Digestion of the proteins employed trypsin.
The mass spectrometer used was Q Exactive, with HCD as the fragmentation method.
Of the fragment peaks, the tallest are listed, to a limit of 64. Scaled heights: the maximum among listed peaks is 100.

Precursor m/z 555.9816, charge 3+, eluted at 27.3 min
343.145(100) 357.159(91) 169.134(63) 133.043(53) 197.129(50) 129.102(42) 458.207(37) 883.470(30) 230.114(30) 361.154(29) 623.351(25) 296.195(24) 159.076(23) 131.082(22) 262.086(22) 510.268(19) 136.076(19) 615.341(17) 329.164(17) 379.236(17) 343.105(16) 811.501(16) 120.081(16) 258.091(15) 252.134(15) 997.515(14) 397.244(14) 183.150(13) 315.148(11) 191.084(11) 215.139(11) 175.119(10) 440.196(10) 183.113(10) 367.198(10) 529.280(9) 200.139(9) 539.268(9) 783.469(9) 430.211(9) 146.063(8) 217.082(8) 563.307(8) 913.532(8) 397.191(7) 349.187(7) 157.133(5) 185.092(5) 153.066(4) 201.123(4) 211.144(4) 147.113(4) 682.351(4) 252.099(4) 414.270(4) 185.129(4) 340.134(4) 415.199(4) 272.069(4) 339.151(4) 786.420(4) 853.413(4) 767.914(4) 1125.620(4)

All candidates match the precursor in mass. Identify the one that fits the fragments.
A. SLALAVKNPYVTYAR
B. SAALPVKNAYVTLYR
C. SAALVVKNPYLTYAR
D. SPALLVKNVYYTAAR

C fits best. Per candidate, the matched b and y ions number 3 for A, 3 for B, 11 for C and 2 for D.

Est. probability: 0.99
Annotation: y1 at 175.119, y4 at 510.268, y5 at 623.351, y6 at 786.420, y7 at 883.470, y8 at 997.515, y9 at 1125.620, y9++ at 563.307, b2 at 159.076, b3 at 230.114, b8 at 783.469, a2 at 131.082, immonium Y at 136.076